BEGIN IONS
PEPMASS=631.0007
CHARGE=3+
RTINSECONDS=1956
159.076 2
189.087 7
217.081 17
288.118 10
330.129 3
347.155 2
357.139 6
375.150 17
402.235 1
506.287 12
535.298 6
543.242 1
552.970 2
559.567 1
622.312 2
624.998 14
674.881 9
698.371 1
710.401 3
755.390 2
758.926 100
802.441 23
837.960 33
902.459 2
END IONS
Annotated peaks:
402.235,y4
674.881,y13²⁺
710.401,y14²⁺ +A
758.926,y15²⁺ +P
802.441,y16²⁺ +S
535.298,y16³⁺
837.960,y17²⁺ +A
217.081,b2 +SE
288.118,b3 +A
375.150,b4 +S
543.242,b6 +PA
357.139,b4-H2O
189.087,a2
347.155,a4
624.998,p-H2O³⁺
159.076,int(AS)
Possible peptides:
#1 SEASPAPRPPASLEVPSAK | good, 90%
Modified residues: none
Elemental formula: C82H135N23O28
Intensity explained: 91%
Precursor neutral mass: 1889.980 Da
Stretches of unproven order: S1-E2, P7-V15, P16-K19

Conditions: Sample details: run type: standard. Dissociation method: HCD. Material: synthetic peptides.